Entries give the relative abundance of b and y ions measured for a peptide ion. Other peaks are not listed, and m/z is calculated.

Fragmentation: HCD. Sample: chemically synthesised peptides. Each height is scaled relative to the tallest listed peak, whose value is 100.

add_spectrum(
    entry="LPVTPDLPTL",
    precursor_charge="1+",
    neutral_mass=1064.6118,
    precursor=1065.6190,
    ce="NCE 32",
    ms2=[
    (211.144, 14, "b2"),
    (233.150, 6, "y2"),
    (310.213, 11, "b3"),
    (330.202, 100, "y3"),
    (411.260, 51, "b4"),
    (443.286, 17, "y4"),
    (508.313, 3, "b5"),
    (623.340, 50, "b6"),
    (655.366, 60, "y6"),
    (736.424, 42, "b7"),
    (756.414, 21, "y7"),
    (833.477, 2, "b8"),
    (934.524, 5, "b9"),
    (952.535, 6, "y9")
]
)

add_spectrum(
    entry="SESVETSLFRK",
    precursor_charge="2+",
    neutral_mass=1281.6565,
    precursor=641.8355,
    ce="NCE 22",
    ms2=[
    (147.113, 6, "y1"),
    (217.082, 24, "b2"),
    (303.214, 7, "y2"),
    (304.114, 15, "b3"),
    (403.182, 7, "b4"),
    (440.748, 2, "y7^2"),
    (450.282, 12, "y3"),
    (490.282, 12, "y8^2"),
    (532.225, 7, "b5"),
    (533.798, 100, "y9^2"),
    (563.366, 9, "y4"),
    (568.783, 7, "b10^2"),
    (598.320, 7, "y10^2"),
    (650.398, 21, "y5"),
    (751.446, 43, "y6"),
    (880.489, 53, "y7"),
    (979.557, 11, "y8"),
    (1066.589, 28, "y9"),
    (1136.558, 6, "b10")
]
)

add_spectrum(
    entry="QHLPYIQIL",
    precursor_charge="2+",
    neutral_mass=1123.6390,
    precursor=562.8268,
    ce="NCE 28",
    ms2=[
    (132.102, 26, "y1"),
    (245.186, 44, "y2"),
    (266.125, 7, "b2"),
    (320.166, 3, "b5^2"),
    (373.245, 4, "y3"),
    (376.708, 16, "b6^2"),
    (379.209, 30, "b3"),
    (440.737, 34, "b7^2"),
    (497.279, 2, "b8^2"),
    (639.325, 55, "b5"),
    (752.409, 40, "b6"),
    (880.468, 100, "b7"),
    (993.552, 9, "b8")
]
)

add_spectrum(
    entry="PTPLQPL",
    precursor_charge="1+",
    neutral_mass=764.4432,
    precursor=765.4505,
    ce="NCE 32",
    ms2=[
    (132.102, 22, "y1"),
    (199.108, 36, "b2"),
    (229.155, 36, "y2"),
    (296.160, 15, "b3"),
    (357.213, 20, "y3"),
    (409.245, 59, "b4"),
    (537.303, 100, "b5"),
    (567.350, 69, "y5"),
    (634.356, 5, "b6"),
    (668.398, 9, "y6")
]
)

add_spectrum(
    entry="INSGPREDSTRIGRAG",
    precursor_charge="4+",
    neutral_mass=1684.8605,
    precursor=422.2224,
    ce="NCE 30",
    ms2=[
    (228.134, 2, "b2"),
    (360.199, 1, "y4"),
    (409.236, 17, "y8^2"),
    (438.901, 3, "y12^3"),
    (457.908, 4, "y13^3"),
    (466.749, 2, "y9^2"),
    (473.283, 2, "y5"),
    (486.918, 30, "y14^3"),
    (524.933, 100, "y15^3"),
    (531.270, 1, "y10^2")
]
)

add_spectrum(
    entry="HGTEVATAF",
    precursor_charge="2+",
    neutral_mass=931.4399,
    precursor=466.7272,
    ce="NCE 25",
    ms2=[
    (166.086, 100, "y1"),
    (237.123, 32, "y2"),
    (298.145, 4, "b6^2"),
    (338.171, 5, "y3"),
    (348.669, 10, "b7^2"),
    (384.188, 8, "b8^2"),
    (409.208, 2, "y4"),
    (425.178, 7, "b4"),
    (524.246, 20, "b5"),
    (595.283, 31, "b6"),
    (696.331, 40, "b7"),
    (767.368, 71, "b8")
]
)

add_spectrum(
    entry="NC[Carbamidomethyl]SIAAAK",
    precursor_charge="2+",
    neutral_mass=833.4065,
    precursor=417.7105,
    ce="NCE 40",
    ms2=[
    (147.113, 85, "y1"),
    (218.150, 91, "y2"),
    (275.081, 14, "b2"),
    (289.187, 72, "y3"),
    (360.224, 100, "y4"),
    (473.308, 33, "y5"),
    (560.340, 27, "y6"),
    (720.371, 4, "y7")
]
)

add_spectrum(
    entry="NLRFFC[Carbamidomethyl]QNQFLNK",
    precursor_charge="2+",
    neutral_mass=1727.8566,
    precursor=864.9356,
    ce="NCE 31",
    ms2=[
    (147.113, 30, "y1"),
    (228.134, 20, "b2"),
    (261.156, 100, "y2"),
    (374.240, 44, "y3"),
    (384.235, 22, "b3"),
    (483.734, 4, "b7^2"),
    (521.308, 26, "y4"),
    (531.304, 13, "b4"),
    (540.756, 26, "b8^2"),
    (604.785, 67, "b9^2"),
    (649.367, 8, "y5"),
    (678.372, 34, "b5"),
    (734.861, 4, "b11^2"),
    (763.410, 7, "y6"),
    (791.883, 4, "b12^2"),
    (838.403, 26, "b6"),
    (891.468, 5, "y7"),
    (966.461, 30, "b7"),
    (1051.499, 6, "y8"),
    (1080.504, 36, "b8"),
    (1198.567, 3, "y9"),
    (1208.563, 49, "b9"),
    (1345.636, 5, "y10"),
    (1355.631, 46, "b10"),
    (1468.715, 42, "b11"),
    (1582.758, 15, "b12")
]
)

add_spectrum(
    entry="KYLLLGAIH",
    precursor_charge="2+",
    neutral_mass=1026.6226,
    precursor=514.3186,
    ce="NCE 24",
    ms2=[
    (156.077, 100, "y1"),
    (269.161, 14, "y2"),
    (292.166, 28, "b2"),
    (340.198, 4, "y3"),
    (397.219, 49, "y4"),
    (405.250, 21, "b3"),
    (450.271, 2, "y8^2"),
    (510.303, 50, "y5"),
    (518.334, 27, "b4"),
    (623.388, 48, "y6"),
    (631.418, 28, "b5"),
    (688.439, 4, "b6"),
    (736.472, 87, "y7"),
    (759.476, 18, "b7"),
    (872.560, 69, "b8"),
    (899.535, 97, "y8")
]
)